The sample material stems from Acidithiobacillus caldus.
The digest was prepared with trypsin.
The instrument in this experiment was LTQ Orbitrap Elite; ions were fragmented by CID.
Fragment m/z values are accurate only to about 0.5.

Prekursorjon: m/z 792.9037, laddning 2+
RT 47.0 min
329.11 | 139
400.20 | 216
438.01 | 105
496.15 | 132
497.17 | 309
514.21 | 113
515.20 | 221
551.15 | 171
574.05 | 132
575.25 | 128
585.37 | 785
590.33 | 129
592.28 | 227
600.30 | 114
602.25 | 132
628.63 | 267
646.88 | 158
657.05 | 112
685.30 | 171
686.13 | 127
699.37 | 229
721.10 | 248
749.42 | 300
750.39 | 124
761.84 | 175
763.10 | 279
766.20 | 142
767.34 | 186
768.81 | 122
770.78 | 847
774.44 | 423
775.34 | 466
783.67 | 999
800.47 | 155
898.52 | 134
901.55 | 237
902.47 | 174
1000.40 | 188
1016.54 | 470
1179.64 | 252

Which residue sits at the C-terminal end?
R (arginine).

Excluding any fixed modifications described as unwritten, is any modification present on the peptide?
No, there is none to report.

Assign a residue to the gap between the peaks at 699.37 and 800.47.
The separation is 101.10, consistent with threonine (T) at residue mass 101.05.

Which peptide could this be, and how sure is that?
* EYLYDTTNPTIVR, confident

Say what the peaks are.
  551.15 b4-H2O
  585.37 y5
  590.33 y10^2+
  646.88 y11^2+
  699.37 y6
  767.34 b6-H2O
  783.67 p-H2O^2+
  800.47 y7
  901.55 y8
  902.47 y8 isotope
  1000.40 b8
  1016.54 y9
  1179.64 y10

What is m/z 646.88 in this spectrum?
The annotation at m/z 646.88 is y11^2+, which stands for the last 11 residues (LYDTTNPTIVR), charge 2+.

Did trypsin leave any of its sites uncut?
None present.